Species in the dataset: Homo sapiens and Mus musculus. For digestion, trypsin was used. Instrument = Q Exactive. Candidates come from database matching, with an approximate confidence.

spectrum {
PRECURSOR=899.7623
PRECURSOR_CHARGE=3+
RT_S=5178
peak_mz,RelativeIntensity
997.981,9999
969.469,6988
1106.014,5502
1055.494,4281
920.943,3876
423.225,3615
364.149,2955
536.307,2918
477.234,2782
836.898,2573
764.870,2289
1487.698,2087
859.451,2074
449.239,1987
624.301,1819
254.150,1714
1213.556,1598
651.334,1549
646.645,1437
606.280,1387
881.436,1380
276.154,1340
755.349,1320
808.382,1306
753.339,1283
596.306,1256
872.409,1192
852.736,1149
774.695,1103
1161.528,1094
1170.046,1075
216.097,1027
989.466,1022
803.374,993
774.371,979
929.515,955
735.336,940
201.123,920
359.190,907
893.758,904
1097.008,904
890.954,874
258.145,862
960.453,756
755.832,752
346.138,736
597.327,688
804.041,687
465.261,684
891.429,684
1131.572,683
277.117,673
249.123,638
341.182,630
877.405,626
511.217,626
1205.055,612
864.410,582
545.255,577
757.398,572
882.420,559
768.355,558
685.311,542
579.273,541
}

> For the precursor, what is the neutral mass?
Applying (m/z − 1.00728) × 3 yields 2696.265 Da.

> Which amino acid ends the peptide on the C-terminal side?
Arginine (R)

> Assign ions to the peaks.
y7 (929.515), y7²⁺ (465.261), y9 +SD (1131.572), y13²⁺ (764.870), y14²⁺ +S (808.382), y15²⁺ +G (836.898), y16²⁺ +A (872.409), y17²⁺ +P (920.943), y18²⁺ +P (969.469), y19²⁺ +G (997.981), y20²⁺ +D (1055.494), y21²⁺ +T (1106.014), y22²⁺ +Q (1170.046), y23²⁺ +S (1213.556), b4 (359.190), y18-H2O²⁺ (960.453), y19-NH3²⁺ (989.466), y21-H2O²⁺ (1097.008), y22-NH3²⁺ (1161.528), y23-NH3²⁺ (1205.055), b3-H2O (254.150), b4-H2O (341.182), b7-H2O (685.311), prec-H2O³⁺ (893.758), internal SL (201.123), internal SQ (216.097)

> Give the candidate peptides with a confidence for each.
- ASLSQTDGPPAGSPGQDSDLRQELDR	secure, 99%